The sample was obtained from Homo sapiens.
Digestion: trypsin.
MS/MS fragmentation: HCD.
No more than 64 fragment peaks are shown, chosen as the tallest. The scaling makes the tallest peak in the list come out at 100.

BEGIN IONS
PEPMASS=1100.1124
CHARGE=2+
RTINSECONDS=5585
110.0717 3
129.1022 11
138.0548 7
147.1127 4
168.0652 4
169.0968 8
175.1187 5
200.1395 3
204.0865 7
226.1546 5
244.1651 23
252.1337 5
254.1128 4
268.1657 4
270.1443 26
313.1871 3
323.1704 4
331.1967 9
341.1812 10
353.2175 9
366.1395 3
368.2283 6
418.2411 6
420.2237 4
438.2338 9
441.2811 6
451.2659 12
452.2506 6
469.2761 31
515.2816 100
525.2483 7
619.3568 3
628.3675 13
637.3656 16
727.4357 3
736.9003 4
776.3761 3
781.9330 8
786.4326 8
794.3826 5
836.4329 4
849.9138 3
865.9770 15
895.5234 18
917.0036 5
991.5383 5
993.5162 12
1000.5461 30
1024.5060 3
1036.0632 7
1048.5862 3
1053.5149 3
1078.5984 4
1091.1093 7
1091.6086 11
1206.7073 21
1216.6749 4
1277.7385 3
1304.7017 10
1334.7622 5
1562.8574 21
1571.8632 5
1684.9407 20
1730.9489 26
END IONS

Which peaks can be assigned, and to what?
147.11 = y1 +K, 244.17 = y2 +P, 331.20 = y3 +S, 515.28 = y5 +PS, 628.37 = y6 +I, 727.44 = y7 +V, 895.52 = y9 +PA, 1206.71 = y12 +PTL, 1277.74 = y13 +A, 1334.76 = y14 +G, 1562.86 = y16 +PM, 781.93 = y16^2, 1730.95 = y18 +PA, 865.98 = y18^2, 1000.55 = y21^2 +PAT, 1036.06 = y22^2 +A, 200.14 = b2 +KA, 368.23 = b4 +PA, 469.28 = b5 +T, 637.37 = b7 +PA, 993.52 = b11, 1304.70 = b14 +PTL, 736.90 = b16^2 +PA, 1571.86 = b17 +V, 786.43 = b17^2, 1684.94 = b18 +I, 129.10 = y1-H2O, 226.15 = y2-H2O, 313.19 = y3-H2O, 991.54 = y21-H2O^2, 451.27 = b5-H2O, 452.25 = b5-NH3, 619.36 = b7-H2O, 441.28 = a5, 1091.11 = prec-H2O^2, 1091.61 = prec-NH3^2, 169.10 = internal AP, 252.13 = internal PAT-H2O, 268.17 = internal PAV, 270.14 = internal PAT, 341.18 = internal APAT, 438.23 = internal PATPA, 525.25 = internal PAPMGA

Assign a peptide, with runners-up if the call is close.
KAPATPAPMGAPTLPAVIPSSPK 0.99